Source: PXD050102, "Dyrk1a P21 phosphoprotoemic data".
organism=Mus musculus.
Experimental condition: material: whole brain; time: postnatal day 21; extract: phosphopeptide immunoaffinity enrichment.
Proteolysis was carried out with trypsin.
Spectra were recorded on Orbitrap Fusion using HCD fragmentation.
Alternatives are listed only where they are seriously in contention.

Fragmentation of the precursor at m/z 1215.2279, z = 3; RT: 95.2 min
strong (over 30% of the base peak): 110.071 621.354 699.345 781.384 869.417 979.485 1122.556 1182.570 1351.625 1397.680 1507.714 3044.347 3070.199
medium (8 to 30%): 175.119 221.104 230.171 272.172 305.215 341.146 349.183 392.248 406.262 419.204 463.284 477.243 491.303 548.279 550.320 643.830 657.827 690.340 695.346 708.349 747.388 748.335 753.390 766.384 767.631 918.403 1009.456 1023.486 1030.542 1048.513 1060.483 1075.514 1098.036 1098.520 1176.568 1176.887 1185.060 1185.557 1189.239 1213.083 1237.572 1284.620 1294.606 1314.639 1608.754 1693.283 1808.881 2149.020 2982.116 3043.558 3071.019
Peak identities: 175.119 [y1]; 349.183 [y3]; 477.243 [y4]; 548.279 [y5]; 695.346 [y6]; 766.384 [y7]; 1023.486 [y9]; 1122.556 [y10]; 1237.572 [y11]; 1294.606 [y12]; 1351.625 [y13]; 1507.714 [y15]; 1608.754 [y16]; 1808.881 [y18]; 2149.020 [y21]; 392.248 [b1]; 463.284 [b2]; 550.320 [b3]; 621.354 [b4]; 781.384 [b5]; 979.485 [b7]; 1314.639 [b10]; 657.827 [b10++]; 748.335 [b11++]; 918.403 [b14++]; 1185.060 [y23-H3PO4++]; 1397.680 [b11-H3PO4]; 699.345 [b11-H3PO4++]; 869.417 [b14-H3PO4++]; 1009.456 [b16-H2O++]; 1048.513 [b18-H3PO4++]; 1098.036 [b19-H3PO4++]; 753.390 [a5]; 1182.570 [p-H3PO4+++]; 341.146 [PQD internal]; 110.071 [immonium H]; 305.215 [cleaved tag]; 1185.557 [y23-H3PO4++ M+1]
Candidate: [TMTpro]-SASAC[Carbamidomethyl]PTPTHT[Phospho]PQDSLTGVGGDVQEAFAQSSR
Probability: 0.99
Other candidates: none close
Molecular formula: C142[13C]7H237N42[15N]2O58PS
Theoretical neutral mass: 3642.6582 Da
Cleavages seen: 22 of 31
Protein: Dystrobrevin alpha (Dtna, Q9D2N4)
Taxon: Mus musculus
Precursor neutral mass: 3642.662 Da
Order taken from the database: P6-T7, P8-H10, P12-D14, S15-L16, G18-V19, Q24-E25